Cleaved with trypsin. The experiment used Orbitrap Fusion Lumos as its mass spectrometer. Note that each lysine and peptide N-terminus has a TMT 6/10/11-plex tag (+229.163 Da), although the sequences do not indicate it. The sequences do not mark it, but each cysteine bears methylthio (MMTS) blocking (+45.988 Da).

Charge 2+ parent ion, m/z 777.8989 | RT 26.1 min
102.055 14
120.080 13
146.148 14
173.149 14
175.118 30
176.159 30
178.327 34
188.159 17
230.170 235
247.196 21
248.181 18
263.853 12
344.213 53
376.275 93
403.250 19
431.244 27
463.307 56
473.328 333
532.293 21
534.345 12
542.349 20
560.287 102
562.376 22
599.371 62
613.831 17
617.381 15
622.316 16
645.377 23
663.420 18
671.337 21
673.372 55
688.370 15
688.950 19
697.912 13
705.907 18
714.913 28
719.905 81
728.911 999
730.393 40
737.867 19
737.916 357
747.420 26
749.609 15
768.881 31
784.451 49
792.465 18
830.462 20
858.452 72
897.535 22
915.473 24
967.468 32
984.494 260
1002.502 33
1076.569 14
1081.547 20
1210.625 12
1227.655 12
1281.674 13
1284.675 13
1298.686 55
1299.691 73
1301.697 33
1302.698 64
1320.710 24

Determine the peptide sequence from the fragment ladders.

In neutral form, the 2+ precursor at m/z 777.8989 has a mass of 1553.783 Da.

Series: b; read from: N-terminus; start: a proton (1.007):
b1 344.213: +343.206 = N with the terminal +229.16
b2 431.244: +87.031 = S
b3 560.287: +129.043 = E
b4 673.372: +113.085 = L/I
b5 730.393: +57.021 = G
b6 858.452: +128.059 = Q
b7 915.473: +57.021 = G
Between the last b ion and the whole peptide (MH+ - H2O): 621.31 = a gap of unknown composition

The steps fix NSELGQG<621.31>, where a mass stands for residues that they leave open. L = Leu or Ile.

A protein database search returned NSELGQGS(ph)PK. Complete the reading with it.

621.31: S(ph)PK(tmt), 621.309 by calculation
The whole peptide comes to 1553.786 Da, against 1553.783 measured.

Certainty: 99%
What each peak is: imm(E) (102.055) | whole tag (230.170) | b_1 (344.213) | y_1 (376.275) | a_2 (403.250) | b_2 (431.244) | y_2 (473.328) | a_3 (532.293) | y_3-98 (542.349) | b_3 (560.287) | y_4-98 (599.371) | y_3-18 (622.316) | a_4 (645.377) | b_4 (673.372) | parent-98^2 (728.911) | b_5 (730.393) | y_6-98 (784.451) | a_6 (830.462) | b_6 (858.452) | y_7-98 (897.535) | b_7 (915.473) | b_8-98 (984.494) | b_9-98 (1081.547)